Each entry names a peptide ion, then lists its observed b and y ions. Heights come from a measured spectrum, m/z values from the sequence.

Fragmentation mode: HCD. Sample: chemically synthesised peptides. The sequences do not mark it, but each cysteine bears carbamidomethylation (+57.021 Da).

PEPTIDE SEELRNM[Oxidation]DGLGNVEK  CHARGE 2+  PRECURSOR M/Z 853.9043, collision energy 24
147.113 28 (y1), 276.155 34 (y2), 375.224 14 (y3), 489.267 12 (y4), 546.288 30 (y5)
615.310 11 (b5), 666.796 16 (b12^2), 681.346 39 (y12^2), 716.394 100 (y7), 745.867 28 (y13^2)
780.852 32 (b14^2), 991.415 93 (b8), 1161.521 14 (b10), 1332.585 19 (b12), 1431.653 30 (b13)
1560.696 25 (b14)

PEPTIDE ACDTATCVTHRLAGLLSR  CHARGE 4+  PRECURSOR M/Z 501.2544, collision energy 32
175.119 15 (y1), 232.075 28 (b2), 262.151 3 (y2), 347.102 5 (b3), 375.228 9 (y10^3)
375.235 9 (y3), 443.285 11 (y8^2), 448.150 4 (b4), 461.594 6 (y12^3), 495.277 30 (y13^3)
511.815 27 (y9^2), 518.956 24 (y14^3), 545.341 13 (y5), 552.638 22 (y15^3), 562.338 88 (y10^2)
590.981 42 (y16^3), 611.873 55 (y11^2), 616.378 10 (y6), 644.324 21 (y17^3), 691.888 83 (y12^2)
729.462 6 (y7), 742.412 100 (y13^2), 777.930 73 (y14^2), 828.454 22 (y15^2), 885.968 5 (y16^2)

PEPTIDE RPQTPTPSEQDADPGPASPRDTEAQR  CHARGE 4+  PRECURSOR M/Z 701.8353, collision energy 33
175.119 3 (y1), 254.161 2 (b2), 341.188 1 (b6^2), 374.215 2 (y3), 382.220 2 (b3)
409.874 1 (y11^3), 433.230 1 (b8^2), 461.232 3 (y13^3), 483.267 6 (b4), 486.746 1 (y8^2)
497.751 1 (b9^2), 503.257 1 (y4), 530.263 1 (y9^2), 561.781 1 (b10^2), 565.781 1 (y10^2)
604.305 3 (y5), 614.307 5 (y11^2), 619.294 1 (b11^2), 642.818 6 (y12^2), 654.813 1 (b12^2)
681.368 24 (b6), 691.345 100 (y13^2), 696.003 1 (b20^3), 708.658 1 (y20^3), 719.332 1 (y6)
748.858 3 (y14^2), 784.377 4 (y15^2), 841.890 6 (y16^2), 865.453 4 (b8), 905.919 2 (y17^2)
965.451 1 (b19^2), 970.441 1 (y18^2), 994.495 6 (b9), 1013.957 1 (y19^2), 1062.483 1 (y20^2)
1122.554 1 (b10), 1237.581 1 (b11), 1308.618 1 (b12), 1423.645 2 (b13)

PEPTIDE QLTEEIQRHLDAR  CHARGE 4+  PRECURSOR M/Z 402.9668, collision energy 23
175.119 4 (y1), 237.637 3 (y4^2), 242.150 2 (b2), 246.156 13 (y2), 299.167 1 (y7^3)
336.861 8 (y8^3), 361.183 5 (y3), 379.876 10 (y9^3), 384.217 3 (y6^2), 416.895 12 (b10^3)
422.890 20 (y10^3), 448.246 13 (y7^2), 456.572 100 (y11^3), 474.267 3 (y4), 494.267 10 (y12^3)
504.789 8 (y8^2), 569.310 15 (y9^2), 624.838 1 (b10^2), 633.831 6 (y10^2), 684.355 3 (y11^2)

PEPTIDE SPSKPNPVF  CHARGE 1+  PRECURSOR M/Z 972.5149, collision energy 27
362.207 46 (y3), 400.219 47 (b4), 573.303 100 (y5), 611.315 44 (b6), 701.398 12 (y6)
788.430 14 (y7), 807.436 32 (b8)